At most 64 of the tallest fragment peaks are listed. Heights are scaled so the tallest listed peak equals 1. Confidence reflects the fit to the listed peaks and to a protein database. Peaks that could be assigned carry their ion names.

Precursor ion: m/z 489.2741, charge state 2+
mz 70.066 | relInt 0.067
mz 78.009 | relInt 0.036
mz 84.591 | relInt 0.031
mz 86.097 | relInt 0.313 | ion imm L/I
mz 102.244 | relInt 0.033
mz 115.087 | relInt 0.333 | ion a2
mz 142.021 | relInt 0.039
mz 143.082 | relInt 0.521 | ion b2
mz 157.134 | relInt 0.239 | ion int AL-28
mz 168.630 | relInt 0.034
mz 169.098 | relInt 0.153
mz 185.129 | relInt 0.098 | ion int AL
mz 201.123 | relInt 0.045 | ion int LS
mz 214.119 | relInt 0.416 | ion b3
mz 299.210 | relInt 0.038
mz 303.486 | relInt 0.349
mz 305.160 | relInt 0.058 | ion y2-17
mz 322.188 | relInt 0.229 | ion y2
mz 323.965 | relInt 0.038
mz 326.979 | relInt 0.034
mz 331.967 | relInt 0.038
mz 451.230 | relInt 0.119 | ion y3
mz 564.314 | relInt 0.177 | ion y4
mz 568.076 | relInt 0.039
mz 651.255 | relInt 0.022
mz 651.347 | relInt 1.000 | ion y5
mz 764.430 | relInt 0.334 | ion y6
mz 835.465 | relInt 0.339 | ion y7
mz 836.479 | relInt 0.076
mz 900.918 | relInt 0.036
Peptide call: AAALSLEFR (0.99)
Elemental formula: C44H72N12O13 | Monoisotopic mass: 976.5342 Da | Backbone bonds with an ion: 6 of 8 | Protein's organism: Drosophila melanogaster | Precursor neutral mass: 976.534 Da

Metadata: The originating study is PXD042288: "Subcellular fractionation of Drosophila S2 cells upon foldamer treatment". Sample: Drosophila melanogaster. The study examines how synthetic foldamers that mimic double-stranded DNA affect the chromatin-bound proteome, with a focus on interference with the origin recognition complex. Drosophila cells were grown with 10 µM foldamer or without foldamer for 48 h, then separated into subcellular fractions for proteomic comparison. Sample details: material: cultured cells; medium: Schneider's Drosophila medium; time: 48 h. Peptides were produced with trypsin as the protease. The instrument in this experiment was Q Exactive HF; ions were fragmented by HCD.